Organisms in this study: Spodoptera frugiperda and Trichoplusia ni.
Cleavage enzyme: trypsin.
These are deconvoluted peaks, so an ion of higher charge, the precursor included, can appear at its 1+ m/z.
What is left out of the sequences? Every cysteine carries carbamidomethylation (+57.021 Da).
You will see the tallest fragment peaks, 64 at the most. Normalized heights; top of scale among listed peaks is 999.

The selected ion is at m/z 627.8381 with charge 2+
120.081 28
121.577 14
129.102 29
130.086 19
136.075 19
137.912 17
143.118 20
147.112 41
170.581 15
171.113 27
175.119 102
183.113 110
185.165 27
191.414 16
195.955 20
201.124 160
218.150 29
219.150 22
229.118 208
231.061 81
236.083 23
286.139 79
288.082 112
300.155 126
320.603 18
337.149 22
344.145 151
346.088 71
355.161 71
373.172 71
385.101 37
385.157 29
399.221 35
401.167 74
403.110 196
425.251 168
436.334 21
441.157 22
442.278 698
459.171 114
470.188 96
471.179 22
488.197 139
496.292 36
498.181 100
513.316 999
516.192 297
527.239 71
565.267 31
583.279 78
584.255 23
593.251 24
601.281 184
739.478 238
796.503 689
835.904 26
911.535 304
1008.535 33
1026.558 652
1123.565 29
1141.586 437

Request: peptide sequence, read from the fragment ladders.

The precursor sits at m/z 627.8381 with charge 2+, so the neutral mass is 1253.662 Da.

y fragments, read from the C-terminus, starting with one water and one proton (19.018):
y1 175.119: +156.101 = R
y 442.278: +267.159 = an unassigned stretch
y 513.316: +71.038 = A
y 739.478: +226.162 = a gap consistent with L/I + L/I
y 796.503: +57.025 = G
y 911.535: +115.032 = D
y 1026.558: +115.023 = D
y 1141.586: +115.028 = D
Beyond the last y ion, up to the whole peptide (MH+): 113.08 = L/I

Starting from a proton (1.007), the b series reads from the N-terminus:
b2 229.118: +228.111 = a gap consistent with D + L/I, or E + V, or M + P
b3 344.145: +115.027 = D
b4 459.171: +115.026 = D
b5 516.192: +57.021 = G

So far the sequence reads LDDDG<gap 226.162>A<gap 267.159>R, with masses in place of the unread parts. Any L could be I.

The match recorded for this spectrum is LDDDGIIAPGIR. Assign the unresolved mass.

226.162: II, 226.168 by calculation
267.159: PGI, 267.158 by calculation
Calculated mass 1253.662 Da; observed 1253.662 Da.

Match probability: 99%
Ions assigned: 143.12 internal GI-CO, 171.11 internal GI, 175.12 y1, 201.12 a2, 229.12 b2, 231.06 internal DD, 286.14 internal DGI, 288.08 internal DDG, 344.15 b3, 346.09 internal DDD, 399.22 internal DGII, 401.17 internal DDGI, 403.11 internal DDDG, 425.25 y4-NH3, 441.16 b4-H2O, 442.28 y4, 459.17 b4, 488.20 a5, 496.29 y5-NH3, 498.18 b5-H2O, 513.32 y5, 516.19 b5, 739.48 y7, 796.50 y8, 911.54 y9, 1026.56 y10, 1123.57 y11-H2O, 1141.59 y11